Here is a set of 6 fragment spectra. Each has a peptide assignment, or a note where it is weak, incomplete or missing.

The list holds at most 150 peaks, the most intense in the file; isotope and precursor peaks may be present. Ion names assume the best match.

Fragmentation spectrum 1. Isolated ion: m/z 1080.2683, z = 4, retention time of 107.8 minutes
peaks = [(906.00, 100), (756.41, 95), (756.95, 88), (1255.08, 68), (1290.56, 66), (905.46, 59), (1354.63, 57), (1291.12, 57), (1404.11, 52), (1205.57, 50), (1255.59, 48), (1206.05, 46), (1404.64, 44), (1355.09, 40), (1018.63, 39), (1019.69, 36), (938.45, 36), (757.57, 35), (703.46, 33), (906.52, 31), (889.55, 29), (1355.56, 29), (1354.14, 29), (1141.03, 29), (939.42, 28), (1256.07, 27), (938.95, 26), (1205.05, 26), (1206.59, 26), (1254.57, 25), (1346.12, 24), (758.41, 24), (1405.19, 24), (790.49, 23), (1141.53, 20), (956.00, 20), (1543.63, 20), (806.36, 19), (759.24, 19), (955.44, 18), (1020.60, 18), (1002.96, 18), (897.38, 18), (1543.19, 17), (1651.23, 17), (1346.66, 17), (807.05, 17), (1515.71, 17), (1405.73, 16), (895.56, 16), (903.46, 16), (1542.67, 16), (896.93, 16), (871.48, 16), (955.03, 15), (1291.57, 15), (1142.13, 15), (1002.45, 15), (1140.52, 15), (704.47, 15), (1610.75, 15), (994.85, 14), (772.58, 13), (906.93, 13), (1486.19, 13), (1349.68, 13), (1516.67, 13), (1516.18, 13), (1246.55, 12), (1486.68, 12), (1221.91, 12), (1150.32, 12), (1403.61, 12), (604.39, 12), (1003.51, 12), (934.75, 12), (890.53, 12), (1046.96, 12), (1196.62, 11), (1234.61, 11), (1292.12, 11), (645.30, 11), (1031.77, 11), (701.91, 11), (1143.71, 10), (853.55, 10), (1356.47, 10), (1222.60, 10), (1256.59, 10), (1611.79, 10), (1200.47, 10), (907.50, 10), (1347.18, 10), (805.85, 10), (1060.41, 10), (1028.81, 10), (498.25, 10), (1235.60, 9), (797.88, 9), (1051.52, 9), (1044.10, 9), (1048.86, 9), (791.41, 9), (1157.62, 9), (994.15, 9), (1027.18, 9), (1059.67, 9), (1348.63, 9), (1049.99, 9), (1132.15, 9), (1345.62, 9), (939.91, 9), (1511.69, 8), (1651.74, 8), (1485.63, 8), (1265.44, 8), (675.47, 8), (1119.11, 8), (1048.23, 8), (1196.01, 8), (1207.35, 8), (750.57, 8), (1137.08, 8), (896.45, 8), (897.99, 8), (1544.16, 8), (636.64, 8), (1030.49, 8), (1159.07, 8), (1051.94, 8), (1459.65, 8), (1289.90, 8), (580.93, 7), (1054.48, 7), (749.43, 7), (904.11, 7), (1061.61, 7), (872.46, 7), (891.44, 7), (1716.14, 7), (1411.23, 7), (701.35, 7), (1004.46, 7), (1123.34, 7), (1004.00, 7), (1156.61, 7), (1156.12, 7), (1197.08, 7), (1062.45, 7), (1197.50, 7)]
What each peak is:
498.25 y(4)
903.46 y(7) +YLE
580.93 y(9) 2+ +EQ
701.35 y(11) 2+ +LQ
1515.71 y(12) +N
938.45 y(15) 2+ +SC[Carbamidomethyl]L
1140.52 y(18) 2+ +EFQ
1205.05 y(19) 2+ +E
1254.57 y(20) 2+ +V
1290.56 y(21) 2+ +A
1354.14 y(22) 2+ +Q
1404.11 y(23) 2+ +V
604.39 b(3) +[TMTpro]-LGE
703.46 b(4) +V
790.49 b(5) +S
889.55 b(6) +V
1018.63 b(7) +E
1234.61 b(9) +SE
1348.63 b(10) +N
1511.69 b(11) +Y
1157.62 b(18) 2+
1221.91 b(19) 2+ +Q
1265.44 b(20) 2+ +S
1610.75 b(12) or y(13)-H2O
704.47 b(4) M+1
791.41 b(5) M+1
890.53 b(6) M+1
1235.60 b(9) M+1
Best hit: [TMTpro]-LGEVSVESENYVQAVEEFQSC[Carbamidomethyl]LNLQEQYLEAHDR with an M+1 precursor
Reliability: 0.75

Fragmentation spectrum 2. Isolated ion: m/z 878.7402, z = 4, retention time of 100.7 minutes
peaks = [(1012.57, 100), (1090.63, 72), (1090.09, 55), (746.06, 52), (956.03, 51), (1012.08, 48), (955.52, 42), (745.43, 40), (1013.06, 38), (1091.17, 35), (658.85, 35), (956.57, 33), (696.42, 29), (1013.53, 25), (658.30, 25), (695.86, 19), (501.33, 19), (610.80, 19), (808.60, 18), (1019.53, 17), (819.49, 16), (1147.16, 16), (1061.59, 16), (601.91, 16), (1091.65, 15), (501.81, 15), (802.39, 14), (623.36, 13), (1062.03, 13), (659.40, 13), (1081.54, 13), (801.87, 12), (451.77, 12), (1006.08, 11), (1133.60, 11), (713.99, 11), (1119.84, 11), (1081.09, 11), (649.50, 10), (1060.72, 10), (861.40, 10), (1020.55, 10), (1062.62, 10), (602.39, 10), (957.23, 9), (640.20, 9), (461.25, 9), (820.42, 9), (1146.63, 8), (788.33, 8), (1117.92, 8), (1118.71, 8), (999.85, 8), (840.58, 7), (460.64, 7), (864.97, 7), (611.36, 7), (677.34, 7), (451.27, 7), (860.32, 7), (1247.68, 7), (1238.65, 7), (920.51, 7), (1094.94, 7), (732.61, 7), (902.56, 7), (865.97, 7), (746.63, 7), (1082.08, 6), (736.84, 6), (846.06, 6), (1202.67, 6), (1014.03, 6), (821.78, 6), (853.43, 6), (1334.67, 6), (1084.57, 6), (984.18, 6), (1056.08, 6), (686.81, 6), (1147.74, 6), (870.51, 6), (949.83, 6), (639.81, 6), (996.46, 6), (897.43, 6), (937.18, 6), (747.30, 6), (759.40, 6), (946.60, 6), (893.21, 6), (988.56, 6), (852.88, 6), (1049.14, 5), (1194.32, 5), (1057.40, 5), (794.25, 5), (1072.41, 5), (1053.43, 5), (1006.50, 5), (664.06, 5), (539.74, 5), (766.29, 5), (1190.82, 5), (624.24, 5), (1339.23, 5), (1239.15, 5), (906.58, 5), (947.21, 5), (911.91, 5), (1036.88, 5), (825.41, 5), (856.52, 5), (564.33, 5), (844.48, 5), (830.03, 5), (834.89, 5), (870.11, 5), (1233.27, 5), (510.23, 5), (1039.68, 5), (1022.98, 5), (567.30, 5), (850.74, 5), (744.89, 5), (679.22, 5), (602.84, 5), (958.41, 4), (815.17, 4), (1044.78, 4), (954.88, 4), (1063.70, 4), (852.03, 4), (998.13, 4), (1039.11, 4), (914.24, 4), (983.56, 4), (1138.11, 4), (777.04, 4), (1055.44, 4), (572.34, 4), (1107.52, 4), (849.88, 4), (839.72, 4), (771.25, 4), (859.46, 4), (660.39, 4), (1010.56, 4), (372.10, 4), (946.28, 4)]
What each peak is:
640.20 y(8) 2+
955.52 y(14) 2+
1012.08 y(15) 2+ +L
1062.03 y(16) 2+ +V
1090.09 y(17) 2+ +G
1146.63 y(18) 2+ +L
623.36 b(3) +[TMTpro]-GFN
819.49 b(5) +PV
920.51 b(6) +T
1019.53 b(7) +V
1133.60 b(8) +N
801.87 b(13) 2+
624.24 b(3) M+1
820.42 b(5) M+1
1020.55 b(7) M+1
Best hit: [TMTpro]-GFNPVTVNSLGVLN[Deamidated]GAQLFSLNK[TMTpro]DELR
Reliability: 0.60
Could also be: [TMTpro]-GFNPVTVNSLGVLNGAQLFSLN[Deamidated]K[TMTpro]DELR (confidence 0.10)
The peaks do not settle the modification site.

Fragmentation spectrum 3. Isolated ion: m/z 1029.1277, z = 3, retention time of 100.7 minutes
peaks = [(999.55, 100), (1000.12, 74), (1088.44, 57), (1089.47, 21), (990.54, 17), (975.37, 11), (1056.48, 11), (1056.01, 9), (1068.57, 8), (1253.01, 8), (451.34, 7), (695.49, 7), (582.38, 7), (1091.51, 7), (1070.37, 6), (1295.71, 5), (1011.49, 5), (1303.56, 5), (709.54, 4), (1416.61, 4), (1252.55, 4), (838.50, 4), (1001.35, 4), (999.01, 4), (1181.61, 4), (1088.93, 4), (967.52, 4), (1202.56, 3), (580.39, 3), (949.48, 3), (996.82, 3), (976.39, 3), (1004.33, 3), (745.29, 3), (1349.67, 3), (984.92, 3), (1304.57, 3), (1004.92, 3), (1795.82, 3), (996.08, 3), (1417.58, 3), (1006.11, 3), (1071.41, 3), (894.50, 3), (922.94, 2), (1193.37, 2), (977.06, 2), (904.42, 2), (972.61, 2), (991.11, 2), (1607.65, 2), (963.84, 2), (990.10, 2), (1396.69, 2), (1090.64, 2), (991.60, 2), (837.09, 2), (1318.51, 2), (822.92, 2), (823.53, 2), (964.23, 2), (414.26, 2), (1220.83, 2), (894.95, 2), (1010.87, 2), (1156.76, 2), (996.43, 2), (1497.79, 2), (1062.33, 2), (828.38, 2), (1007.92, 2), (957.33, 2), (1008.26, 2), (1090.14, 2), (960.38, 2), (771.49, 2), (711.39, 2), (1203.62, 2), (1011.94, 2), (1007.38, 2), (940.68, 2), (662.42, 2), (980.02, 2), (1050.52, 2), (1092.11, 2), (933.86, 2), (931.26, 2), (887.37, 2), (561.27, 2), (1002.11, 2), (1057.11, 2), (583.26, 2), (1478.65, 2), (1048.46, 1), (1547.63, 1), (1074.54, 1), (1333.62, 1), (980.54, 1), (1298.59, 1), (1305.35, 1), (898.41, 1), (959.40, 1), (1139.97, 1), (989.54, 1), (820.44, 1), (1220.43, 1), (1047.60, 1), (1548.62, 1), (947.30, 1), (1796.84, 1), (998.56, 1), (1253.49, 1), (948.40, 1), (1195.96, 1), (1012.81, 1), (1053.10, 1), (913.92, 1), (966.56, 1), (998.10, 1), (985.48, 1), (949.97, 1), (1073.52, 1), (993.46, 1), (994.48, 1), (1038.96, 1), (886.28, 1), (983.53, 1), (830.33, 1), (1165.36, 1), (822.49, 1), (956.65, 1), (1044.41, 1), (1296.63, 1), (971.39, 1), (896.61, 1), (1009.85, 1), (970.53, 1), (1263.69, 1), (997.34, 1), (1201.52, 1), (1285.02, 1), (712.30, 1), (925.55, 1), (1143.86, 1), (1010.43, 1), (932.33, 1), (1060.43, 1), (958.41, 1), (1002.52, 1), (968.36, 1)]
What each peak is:
451.34 y(1) +K[TMTpro]
582.38 y(2) +M
695.49 y(3) +L
1295.71 y(8)
894.50 y(12) 2+
999.55 y(14) 2+ +PL
1056.48 y(15) 2+ +L
1091.51 y(16) 2+ +A
1349.67 y(20) 2+
904.42 b(7)
975.37 b(8) +A
1088.44 b(9) +L
838.50 b(14) 2+
1252.55 b(21) 2+
990.54 y(14)-H2O 2+
1070.37 b(9)-H2O
583.26 y(2) M+1
976.39 b(8) M+1
1071.41 b(9)-H2O M+1
1296.63 y(8) M+1
Best hit: EEEEEEEALPLDMMDEDDLQLMK[TMTpro]
Reliability: 0.99
Chemical formula: C122[13C]7H206N26[15N]2O52S3
Intensity explained: 43%
Cleavages seen: 10 of 22
Source protein: Nucleolar complex protein 3 homolog (NOC3L, Q8WTT2)
Position in protein: 79-101
Order taken from the database: P10-L11, D12-M14, E16-Q20

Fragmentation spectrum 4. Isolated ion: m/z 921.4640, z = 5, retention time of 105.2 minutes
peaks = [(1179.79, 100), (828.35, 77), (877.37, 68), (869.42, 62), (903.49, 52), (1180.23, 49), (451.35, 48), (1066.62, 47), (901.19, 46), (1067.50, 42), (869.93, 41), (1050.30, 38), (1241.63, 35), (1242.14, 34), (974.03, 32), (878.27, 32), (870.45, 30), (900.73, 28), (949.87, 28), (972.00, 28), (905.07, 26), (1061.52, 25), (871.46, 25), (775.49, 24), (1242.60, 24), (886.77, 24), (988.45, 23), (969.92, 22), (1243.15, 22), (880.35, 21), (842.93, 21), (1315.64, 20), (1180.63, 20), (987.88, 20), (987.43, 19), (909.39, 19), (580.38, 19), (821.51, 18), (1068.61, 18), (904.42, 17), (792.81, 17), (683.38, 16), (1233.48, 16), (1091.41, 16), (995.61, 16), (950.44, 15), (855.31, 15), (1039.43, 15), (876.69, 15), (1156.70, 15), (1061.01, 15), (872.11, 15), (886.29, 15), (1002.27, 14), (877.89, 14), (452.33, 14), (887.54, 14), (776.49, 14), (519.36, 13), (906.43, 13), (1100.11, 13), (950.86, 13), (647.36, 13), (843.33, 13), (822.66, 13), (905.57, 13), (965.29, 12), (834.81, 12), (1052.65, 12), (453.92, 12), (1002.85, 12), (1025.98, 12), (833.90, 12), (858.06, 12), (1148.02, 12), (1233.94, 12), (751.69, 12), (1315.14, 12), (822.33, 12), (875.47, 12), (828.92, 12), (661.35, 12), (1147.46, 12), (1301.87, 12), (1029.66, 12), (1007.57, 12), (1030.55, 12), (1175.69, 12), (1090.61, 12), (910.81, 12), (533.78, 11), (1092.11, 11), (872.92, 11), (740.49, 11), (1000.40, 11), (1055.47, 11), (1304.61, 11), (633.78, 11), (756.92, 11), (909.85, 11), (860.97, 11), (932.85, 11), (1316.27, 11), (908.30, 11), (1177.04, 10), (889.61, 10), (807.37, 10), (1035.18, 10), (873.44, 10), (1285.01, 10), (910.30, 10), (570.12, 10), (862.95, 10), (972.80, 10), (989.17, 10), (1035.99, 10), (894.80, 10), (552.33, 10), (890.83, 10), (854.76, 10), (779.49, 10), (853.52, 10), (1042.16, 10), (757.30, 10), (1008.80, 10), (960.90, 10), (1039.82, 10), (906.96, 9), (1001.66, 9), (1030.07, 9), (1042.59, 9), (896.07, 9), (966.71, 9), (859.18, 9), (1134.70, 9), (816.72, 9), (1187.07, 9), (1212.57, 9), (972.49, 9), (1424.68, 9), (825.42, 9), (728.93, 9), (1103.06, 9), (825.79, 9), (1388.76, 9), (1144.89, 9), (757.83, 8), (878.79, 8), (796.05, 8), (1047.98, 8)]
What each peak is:
451.35 y(1) +K[TMTpro]
580.38 y(2) +E
1241.63 y(19) 2+
828.35 y(19) 3+
877.37 y(20) 3+ +F
1388.76 y(21) 2+ +F
1050.30 y(26) 3+
1179.79 y(29) 3+ +PEY
661.35 b(4)
775.49 b(5) +N
906.43 b(6) +M
1066.62 b(7) +C[Carbamidomethyl]
452.33 y(1) M+1
776.49 b(5) M+1
Best hit: [TMTpro]-ATIANMC[Carbamidomethyl]PEYGATAAFFPVDEVSITYLVQTGRDEEK[TMTpro] with an M+1 precursor
Reliability: 0.99
Chemical formula: C192[13C]14H319N45[15N]4O65S2
Intensity explained: 20%
Cleavages seen: 10 of 35
Source protein: Cytoplasmic aconitate hydratase (ACO1, P21399)
Position in protein: 294-329
Order taken from the database: A1-A4, P8-Y10, G11-A15, P18-E34

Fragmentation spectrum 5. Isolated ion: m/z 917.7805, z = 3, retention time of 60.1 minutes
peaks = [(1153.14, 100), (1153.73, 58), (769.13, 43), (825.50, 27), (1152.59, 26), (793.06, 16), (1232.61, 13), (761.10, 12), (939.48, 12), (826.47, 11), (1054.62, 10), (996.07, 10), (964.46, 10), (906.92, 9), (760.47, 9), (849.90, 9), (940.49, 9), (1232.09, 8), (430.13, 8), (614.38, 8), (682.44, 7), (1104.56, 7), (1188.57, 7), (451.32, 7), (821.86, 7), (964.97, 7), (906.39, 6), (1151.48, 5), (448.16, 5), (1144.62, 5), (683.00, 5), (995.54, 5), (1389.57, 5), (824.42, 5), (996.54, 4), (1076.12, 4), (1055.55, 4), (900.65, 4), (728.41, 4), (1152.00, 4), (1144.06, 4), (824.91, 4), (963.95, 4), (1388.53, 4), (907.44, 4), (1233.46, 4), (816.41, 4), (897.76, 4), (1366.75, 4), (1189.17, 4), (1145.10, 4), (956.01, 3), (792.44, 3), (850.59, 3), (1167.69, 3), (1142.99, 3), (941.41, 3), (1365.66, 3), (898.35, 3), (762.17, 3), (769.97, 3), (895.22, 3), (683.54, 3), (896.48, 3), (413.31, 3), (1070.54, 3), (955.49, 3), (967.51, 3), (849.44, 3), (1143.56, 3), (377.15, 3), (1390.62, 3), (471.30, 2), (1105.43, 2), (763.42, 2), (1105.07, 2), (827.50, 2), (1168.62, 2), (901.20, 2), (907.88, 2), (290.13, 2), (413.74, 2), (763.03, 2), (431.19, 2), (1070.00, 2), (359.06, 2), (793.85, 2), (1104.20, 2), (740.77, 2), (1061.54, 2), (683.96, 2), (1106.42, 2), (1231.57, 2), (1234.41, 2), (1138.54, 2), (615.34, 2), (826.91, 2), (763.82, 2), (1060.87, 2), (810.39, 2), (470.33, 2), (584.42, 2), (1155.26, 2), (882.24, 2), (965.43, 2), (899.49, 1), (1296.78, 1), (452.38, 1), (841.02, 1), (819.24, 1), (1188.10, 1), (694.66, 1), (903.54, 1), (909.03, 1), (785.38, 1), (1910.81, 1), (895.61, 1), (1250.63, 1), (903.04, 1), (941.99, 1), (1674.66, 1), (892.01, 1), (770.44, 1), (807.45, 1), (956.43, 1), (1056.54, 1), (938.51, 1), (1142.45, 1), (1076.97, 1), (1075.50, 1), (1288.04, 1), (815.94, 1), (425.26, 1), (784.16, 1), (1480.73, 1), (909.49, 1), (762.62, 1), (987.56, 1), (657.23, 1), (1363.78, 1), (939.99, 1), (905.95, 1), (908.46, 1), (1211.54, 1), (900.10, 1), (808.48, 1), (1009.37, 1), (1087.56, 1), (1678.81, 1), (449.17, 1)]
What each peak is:
451.32 y(1) +K[TMTpro]
614.38 y(2) +Y
728.41 y(3) +N
825.50 y(4) +P
413.31 y(4) 2+
939.48 y(5) +N
1054.62 y(6) +D
1167.69 y(7) +I
682.44 y(9) 2+ +PV
760.47 y(10) 2+ +R
824.42 y(11) 2+ +Q
995.54 y(14) 2+ +GVW
1152.59 y(17) 2+ +PGC[Carbamidomethyl]
769.13 y(17) 3+
290.13 b(2) +C[Carbamidomethyl]E
377.15 b(3) +S
448.16 b(4) +A
1232.61 b(11)
1388.53 b(12) +R
793.06 b(14) 2+ +PV
849.44 b(15) 2+ +I
906.92 b(16) 2+ +D
963.95 b(17) 2+ +N
359.06 b(3)-H2O
430.13 b(4)-H2O
431.19 b(4)-H2O M+1
449.17 b(4) M+1
452.38 y(1) M+1
615.34 y(2) M+1
826.47 y(4) M+1
1055.55 y(6) M+1
1168.62 y(7) M+1
1233.46 b(11) M+1
Best hit: C[Carbamidomethyl]ESAPGC[Carbamidomethyl]GVWQRPVIDNPNYK[TMTpro]
Reliability: 0.99
Chemical formula: C113[13C]7H184N32[15N]2O36S2
Intensity explained: 36%
Cleavages seen: 14 of 20
Source protein: Calnexin (CANX, P27824)
Position in protein: 360-380
Order taken from the database: C1-E2, P5-C7, G8-W10, P13-V14

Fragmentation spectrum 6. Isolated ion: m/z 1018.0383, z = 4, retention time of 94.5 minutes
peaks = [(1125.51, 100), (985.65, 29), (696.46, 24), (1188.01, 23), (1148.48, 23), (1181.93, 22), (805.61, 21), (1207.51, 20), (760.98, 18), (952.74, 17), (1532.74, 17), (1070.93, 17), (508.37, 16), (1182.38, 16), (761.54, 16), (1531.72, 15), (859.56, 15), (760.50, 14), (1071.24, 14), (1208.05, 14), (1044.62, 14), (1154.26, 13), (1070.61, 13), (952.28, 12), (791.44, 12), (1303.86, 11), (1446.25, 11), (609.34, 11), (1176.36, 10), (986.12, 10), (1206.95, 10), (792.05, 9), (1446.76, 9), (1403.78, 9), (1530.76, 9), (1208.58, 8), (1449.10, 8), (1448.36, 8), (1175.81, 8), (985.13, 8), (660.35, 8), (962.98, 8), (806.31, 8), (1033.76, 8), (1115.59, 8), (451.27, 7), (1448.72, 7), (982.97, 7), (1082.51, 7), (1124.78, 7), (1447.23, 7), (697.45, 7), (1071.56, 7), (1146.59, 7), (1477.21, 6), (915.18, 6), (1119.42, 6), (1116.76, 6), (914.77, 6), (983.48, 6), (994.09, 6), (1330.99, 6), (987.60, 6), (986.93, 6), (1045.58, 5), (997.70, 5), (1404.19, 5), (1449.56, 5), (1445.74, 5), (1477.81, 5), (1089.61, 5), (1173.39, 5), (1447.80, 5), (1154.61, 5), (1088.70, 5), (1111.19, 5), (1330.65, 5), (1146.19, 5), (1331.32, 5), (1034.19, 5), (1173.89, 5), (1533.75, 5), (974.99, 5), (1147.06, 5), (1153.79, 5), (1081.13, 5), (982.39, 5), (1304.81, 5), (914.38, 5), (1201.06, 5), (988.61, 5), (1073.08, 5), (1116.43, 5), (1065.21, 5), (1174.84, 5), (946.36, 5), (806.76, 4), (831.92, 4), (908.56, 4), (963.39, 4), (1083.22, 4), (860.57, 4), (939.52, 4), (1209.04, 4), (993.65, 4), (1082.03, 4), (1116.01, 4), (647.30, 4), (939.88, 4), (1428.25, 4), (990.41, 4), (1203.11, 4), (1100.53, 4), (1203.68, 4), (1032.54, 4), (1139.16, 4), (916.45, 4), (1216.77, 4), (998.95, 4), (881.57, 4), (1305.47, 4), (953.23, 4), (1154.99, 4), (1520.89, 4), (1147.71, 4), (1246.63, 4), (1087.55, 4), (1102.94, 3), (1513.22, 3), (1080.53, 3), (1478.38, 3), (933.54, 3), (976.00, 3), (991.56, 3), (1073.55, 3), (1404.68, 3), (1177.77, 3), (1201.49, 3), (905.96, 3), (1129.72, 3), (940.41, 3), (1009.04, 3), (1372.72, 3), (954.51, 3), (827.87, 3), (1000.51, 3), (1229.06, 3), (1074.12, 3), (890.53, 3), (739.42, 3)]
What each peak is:
451.27 y(1) +K[TMTpro]
508.37 y(2) +G
609.34 y(3) +T
696.46 y(4) +S
859.56 y(5) +Y
987.60 y(6) +Q
1044.62 y(7) +G
1115.59 y(8) +A
962.98 b(15) 2+
1207.51 b(17) 2+ +GK[TMTpro]
805.61 b(17) 3+
1070.93 b(25) 3+
1154.26 b(27) 3+ +YS
697.45 y(4) M+1
860.57 y(5) M+1
1045.58 y(7) M+1
Best hit: [TMTpro]-FGAFHSPALEDADFDGK[TMTpro]PMVLVAGQYSTGK[TMTpro] with an M+1 precursor
Reliability: 0.98
Chemical formula: C167[13C]21H286N38[15N]6O53S
Intensity explained: 17%
Cleavages seen: 10 of 29
Source protein: EH domain-containing protein 2 (EHD2, Q9NZN4)
Position in protein: 42-71
Order taken from the database: F1-D15, G16-K17, P18-V22

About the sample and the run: Source organism: Homo sapiens. Recorded for this sample: material: cultured cells; mixed conditions: mesothelioma patient-derived cell lines 7T, 8T, 13T and healthy primary control cells. The digesting enzyme was trypsin. Instrument = Orbitrap Fusion Lumos; fragmentation = CID. Fragment tolerance: 0.5 m/z.